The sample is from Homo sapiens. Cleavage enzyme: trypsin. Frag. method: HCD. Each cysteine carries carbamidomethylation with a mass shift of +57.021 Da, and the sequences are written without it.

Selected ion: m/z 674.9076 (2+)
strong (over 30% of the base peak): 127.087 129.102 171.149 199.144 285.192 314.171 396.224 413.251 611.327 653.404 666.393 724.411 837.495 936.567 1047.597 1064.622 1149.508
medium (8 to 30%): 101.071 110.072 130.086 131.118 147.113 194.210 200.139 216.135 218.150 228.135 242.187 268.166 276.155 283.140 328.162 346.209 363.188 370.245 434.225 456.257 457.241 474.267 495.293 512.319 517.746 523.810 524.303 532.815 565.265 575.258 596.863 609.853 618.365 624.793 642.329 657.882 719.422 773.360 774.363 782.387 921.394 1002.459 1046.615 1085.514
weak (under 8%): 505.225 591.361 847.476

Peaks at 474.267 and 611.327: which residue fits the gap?
Subtraction gives 137.060, which matches the residue mass of histidine (H) (137.059).

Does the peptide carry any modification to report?
Yes. Modification entry: carbamylation on the N-terminus.

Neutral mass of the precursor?
By the relation M = (m/z − 1.00728) × 2, M is 1347.801 Da.

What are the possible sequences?
[Carbamyl]-LKQVLLHQQAK
Match probability: 98%
Competing matches: -

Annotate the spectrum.
a(1) 129.102, y(9) 1064.622, y(7) 837.495, b(2) 285.192, y(8) 936.567, y(5) 611.327, p-NH3 2+ 666.393, y(6) 724.411, y(9)-NH3 1047.597, b(3)-NH3 396.224, b(3) 413.251, b(2)-NH3 268.166, y(10) 2+ 596.863, y(4) 474.267, y(9)-NH3 2+ 524.303, y(2) 218.150, y(9) 2+ 532.815, y(1) 147.113, imm. Q 101.071, b(4) 512.319, b(4)-NH3 495.293, y(1)-NH3 130.086, imm. H 110.072, y(4)-H2O 456.257, y(4)-NH3 457.241, internal QQA 328.162, y(3) 346.209, internal QV 228.135, y(2)-H2O 200.139